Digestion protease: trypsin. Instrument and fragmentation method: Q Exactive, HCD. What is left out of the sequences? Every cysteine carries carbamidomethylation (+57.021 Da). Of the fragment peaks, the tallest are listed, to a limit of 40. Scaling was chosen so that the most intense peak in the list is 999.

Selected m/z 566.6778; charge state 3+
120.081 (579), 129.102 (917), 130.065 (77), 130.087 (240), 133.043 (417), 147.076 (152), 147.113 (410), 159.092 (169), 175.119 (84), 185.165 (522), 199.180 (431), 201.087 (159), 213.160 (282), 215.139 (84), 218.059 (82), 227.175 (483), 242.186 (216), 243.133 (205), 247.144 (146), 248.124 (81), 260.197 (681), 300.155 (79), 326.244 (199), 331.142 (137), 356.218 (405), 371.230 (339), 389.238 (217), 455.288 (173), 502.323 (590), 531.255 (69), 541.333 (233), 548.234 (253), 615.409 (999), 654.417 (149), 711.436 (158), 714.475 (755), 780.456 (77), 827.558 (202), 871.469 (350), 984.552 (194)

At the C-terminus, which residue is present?
K (lysine).

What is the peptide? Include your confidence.
LKAEVLGCLVIIELK
P(correct): 0.99

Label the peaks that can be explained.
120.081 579 none
129.102 917 y1-H2O
130.065 77 none
130.087 240 y1-NH3
133.043 417 C(cam) immonium
147.076 152 none
147.113 410 y1
159.092 169 none
175.119 84 none
185.165 522 internal-VL-CO
199.180 431 internal-II-CO
201.087 159 internal-AE
213.160 282 internal-VL
215.139 84 internal-IE-CO
218.059 82 internal-GC
227.175 483 internal-II
242.186 216 b2
243.133 205 internal-IE
247.144 146 none
248.124 81 none
260.197 681 y2
300.155 79 internal-AEV
326.244 199 internal-LVI
331.142 137 internal-LGC
356.218 405 internal-IIE
371.230 339 y3-H2O
389.238 217 y3
455.288 173 internal-VIIE
502.323 590 y4
531.255 69 none
541.333 233 b5
548.234 253 none
615.409 999 y5
654.417 149 b6
711.436 158 b7
714.475 755 y6
780.456 77 none
827.558 202 y7
871.469 350 b8
984.552 194 b9

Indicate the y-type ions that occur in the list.
y1, y2, y3, y4, y5, y6 and y7.